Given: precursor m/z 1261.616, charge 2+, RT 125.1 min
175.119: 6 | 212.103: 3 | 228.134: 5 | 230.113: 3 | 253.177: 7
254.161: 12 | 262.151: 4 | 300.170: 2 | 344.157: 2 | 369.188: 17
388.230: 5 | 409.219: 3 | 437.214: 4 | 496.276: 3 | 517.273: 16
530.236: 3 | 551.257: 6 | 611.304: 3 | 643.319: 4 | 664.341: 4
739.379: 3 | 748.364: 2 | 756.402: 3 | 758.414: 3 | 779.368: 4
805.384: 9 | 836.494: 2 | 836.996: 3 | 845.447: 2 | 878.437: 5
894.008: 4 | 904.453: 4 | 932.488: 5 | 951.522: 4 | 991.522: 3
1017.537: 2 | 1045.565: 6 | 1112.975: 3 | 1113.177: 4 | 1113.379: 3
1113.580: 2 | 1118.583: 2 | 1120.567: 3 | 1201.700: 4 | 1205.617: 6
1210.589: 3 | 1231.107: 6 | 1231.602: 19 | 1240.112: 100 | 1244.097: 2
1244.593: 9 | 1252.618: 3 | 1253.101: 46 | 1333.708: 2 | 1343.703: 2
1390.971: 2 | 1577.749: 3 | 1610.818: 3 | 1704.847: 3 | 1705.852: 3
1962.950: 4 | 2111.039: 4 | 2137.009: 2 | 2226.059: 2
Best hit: RPDYIK(carb)EFWNVVNWDEAAAR
Match confidence: less likely, 25%
Alternative assignments: (carb)-RPDYIKEFWNVVNWDEAAAR [less likely, 5%]
The doubt is over which residue is modified.
Peaks accounted for for the leading candidate: y1 = 175.119; b2 = 254.161; b3 = 369.188; y4 = 388.230; y5 = 517.273; y11 = 1244.593; parent-H2O++ = 1252.618; parent-NH3++ = 1253.101; y13 = 1577.749; b13 = 1704.847; b13 M+1 = 1705.852; y17-NH3 = 2137.009

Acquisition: Digestion protease: trypsin. Instrument: Q Exactive HF (fragmentation by HCD).